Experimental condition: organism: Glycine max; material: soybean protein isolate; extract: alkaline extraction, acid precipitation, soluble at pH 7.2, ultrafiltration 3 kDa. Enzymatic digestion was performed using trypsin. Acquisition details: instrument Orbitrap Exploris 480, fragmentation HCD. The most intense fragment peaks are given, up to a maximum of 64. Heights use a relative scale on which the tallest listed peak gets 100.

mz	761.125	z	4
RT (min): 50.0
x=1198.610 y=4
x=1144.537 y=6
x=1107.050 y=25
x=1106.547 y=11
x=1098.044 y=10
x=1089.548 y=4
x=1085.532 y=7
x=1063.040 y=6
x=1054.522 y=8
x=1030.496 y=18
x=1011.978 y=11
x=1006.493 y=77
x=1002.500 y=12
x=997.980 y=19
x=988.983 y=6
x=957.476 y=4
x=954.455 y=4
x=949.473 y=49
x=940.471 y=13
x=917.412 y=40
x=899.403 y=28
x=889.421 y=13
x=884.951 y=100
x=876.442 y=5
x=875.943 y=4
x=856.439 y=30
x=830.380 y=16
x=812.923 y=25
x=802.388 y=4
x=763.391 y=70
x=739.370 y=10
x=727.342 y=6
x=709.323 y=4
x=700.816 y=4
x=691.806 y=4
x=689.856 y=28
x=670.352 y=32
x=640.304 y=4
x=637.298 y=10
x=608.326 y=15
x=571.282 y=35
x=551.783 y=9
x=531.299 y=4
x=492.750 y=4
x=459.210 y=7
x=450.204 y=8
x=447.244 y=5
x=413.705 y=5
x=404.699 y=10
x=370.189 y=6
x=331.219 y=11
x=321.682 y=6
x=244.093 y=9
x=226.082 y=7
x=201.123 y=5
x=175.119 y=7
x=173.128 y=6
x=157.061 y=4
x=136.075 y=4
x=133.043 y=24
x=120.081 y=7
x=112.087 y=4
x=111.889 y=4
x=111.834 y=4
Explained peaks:
y15++ 884.951
y17++ 1006.493
y12++ 763.391
y16++ 949.473
b8 917.412
b5 571.282
b6 670.352
y14++ 856.439
b8-H2O 899.403
y11++ 689.856
y13++ 812.923
y19++ iso1 1107.050
imm C(cam) 133.043
y17-NH3++ 997.980
b9 1030.496
b7 830.380
y10++ 608.326
a8 889.421
y16-H2O++ 940.471
a9 1002.500
y19++ 1106.547
y2 331.219
b11++ 637.298
y19-NH3++ 1098.044
internal NE 244.093
y9++ 551.783
y18-NH3++ 1054.522
b8-H2O++ 450.204
imm F 120.081
b8++ 459.210
y9-NH3 1085.532
internal NE-H2O 226.082
y1 175.119
b10 1144.537
internal SL-CO 173.128
y18++ 1063.040
internal SL 201.123
y15-NH3++ 876.442
y4 531.299
imm R-NH3 112.087
a7 802.388
imm Y 136.075
y10-NH3 1198.610
y15-H2O++ 875.943
y8-NH3 957.476
b13++ 709.323
Leading candidate: LREGDVC(cam)SLNEGSVFYIQSNLEAERR
Confidence: 99%
Competing matches: n/a
Mods: carbamidomethylation on C7; Theoretical neutral mass: 3040.4672 Da; Explained intensity: 89%; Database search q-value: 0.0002; Source protein: Cupin type-1 domain-containing protein (LOC100813415, I1LHP6); Taxon: Glycine max; Measured neutral mass: 3040.471 Da; Residues whose order the peaks leave open: L1-D5, Q18-E22, A23-E24